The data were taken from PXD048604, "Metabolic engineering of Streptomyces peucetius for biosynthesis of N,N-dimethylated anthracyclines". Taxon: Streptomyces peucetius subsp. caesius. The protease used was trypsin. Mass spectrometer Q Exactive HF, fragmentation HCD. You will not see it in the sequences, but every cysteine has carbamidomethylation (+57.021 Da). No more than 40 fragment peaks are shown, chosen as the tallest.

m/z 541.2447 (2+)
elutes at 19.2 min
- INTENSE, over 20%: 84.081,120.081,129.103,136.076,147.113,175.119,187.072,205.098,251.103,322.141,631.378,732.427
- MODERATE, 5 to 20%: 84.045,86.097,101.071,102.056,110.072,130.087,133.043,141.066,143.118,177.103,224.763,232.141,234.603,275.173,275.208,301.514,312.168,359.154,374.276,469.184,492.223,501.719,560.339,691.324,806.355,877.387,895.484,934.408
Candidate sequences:
- FGADADEQTK, probability 99%
Molecular formula: C45H68N12O19
Calculated monoisotopic mass: 1080.4724 Da
Intensity explained: 47%
Backbone bonds with an ion: 5 of 9
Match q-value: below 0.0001
Protein: Depupylase/deamidase Dop (dop, A0ABY6IHC8)
Taxon: Streptomyces peucetius
Observed mass: 1080.475 Da
Fragment matches: immonium E-H2O (84.045) | immonium K-NH3 (84.081) | immonium Q (101.071) | immonium E (102.056) | immonium F (120.081) | y1-H2O (129.103) | y1-NH3 (130.087) | y1 (147.113) | a2 (177.103) | b2 (205.098) | internal EQT (359.154) | y6 (691.324) | y7 (806.355) | y8 (877.387) | y9 (934.408)